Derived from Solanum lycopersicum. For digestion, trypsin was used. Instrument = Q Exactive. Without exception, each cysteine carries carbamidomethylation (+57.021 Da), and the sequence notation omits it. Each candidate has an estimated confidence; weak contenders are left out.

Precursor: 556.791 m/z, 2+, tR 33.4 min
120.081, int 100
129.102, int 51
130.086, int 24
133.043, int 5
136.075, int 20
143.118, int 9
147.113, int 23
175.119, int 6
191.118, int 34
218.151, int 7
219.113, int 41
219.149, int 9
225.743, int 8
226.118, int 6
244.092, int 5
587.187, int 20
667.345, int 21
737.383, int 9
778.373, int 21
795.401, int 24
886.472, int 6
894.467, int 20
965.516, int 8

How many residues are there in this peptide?
The peptide is 9 residues long.

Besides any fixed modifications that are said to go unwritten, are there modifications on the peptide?
No, there is none to report.

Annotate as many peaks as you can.
120.081 imm. F, 129.102 y1-H2O, 130.086 y1-NH3, 136.075 imm. Y, 147.113 y1, 191.118 a2, 219.113 b2, 244.092 int(QD), 667.345 y5, 778.373 y6-NH3, 795.401 y6, 894.467 y7, 965.516 y8

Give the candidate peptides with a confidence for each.
  FAVQDYNKK - 0.99

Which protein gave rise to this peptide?
Cysteine proteinase inhibitor (O81693), residues 182 to 190; it is shared, with other genes numbering 1.

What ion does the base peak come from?
m/z 120.081 is identified as imm. F, representing the immonium ion of phenylalanine.

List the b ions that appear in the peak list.
b2.

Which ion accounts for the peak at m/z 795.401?
The peak at m/z 795.401 comes from y6, that is, the last 6 residues (QDYNKK), charge 1+.